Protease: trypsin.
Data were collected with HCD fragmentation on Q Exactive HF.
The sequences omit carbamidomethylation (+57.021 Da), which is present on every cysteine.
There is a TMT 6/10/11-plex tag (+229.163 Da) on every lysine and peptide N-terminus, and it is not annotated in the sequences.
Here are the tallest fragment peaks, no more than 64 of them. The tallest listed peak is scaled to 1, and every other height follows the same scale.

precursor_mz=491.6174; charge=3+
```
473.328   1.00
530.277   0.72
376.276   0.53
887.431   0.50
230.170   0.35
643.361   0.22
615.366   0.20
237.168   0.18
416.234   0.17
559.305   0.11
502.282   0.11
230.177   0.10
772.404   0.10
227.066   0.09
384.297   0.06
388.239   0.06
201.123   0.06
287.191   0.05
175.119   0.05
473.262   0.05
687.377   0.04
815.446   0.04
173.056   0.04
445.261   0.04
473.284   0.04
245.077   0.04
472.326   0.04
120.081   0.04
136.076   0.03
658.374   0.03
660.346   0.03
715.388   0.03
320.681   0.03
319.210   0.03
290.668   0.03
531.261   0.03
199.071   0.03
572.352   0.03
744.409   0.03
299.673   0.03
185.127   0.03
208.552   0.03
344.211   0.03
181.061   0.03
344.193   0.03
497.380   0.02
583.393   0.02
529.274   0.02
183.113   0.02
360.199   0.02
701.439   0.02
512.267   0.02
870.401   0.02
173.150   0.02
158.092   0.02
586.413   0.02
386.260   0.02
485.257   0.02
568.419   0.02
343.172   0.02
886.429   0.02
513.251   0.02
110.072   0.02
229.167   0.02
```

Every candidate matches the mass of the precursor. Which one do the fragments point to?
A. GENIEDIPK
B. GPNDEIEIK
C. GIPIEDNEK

The peptide is GENIEDIPK (A). b and y ions with a match: 11 for A, 2 for B and 2 for C.

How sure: 99%
Ion assignments: {"y1": 376.28, "y2": 473.33, "y2(2+)": 237.17, "y3": 586.41, "y4": 701.44, "b1": 287.19, "b2": 416.23, "b3": 530.28, "b4": 643.36, "b5": 772.40, "b6": 887.43, "b3-18": 512.27, "b3-17": 513.25, "b6-17": 870.40, "a2": 388.24, "a3": 502.28, "a4": 615.37, "a5": 744.41, "ED-18 internal": 227.07, "ED internal": 245.08, "cleaved tag": 230.17}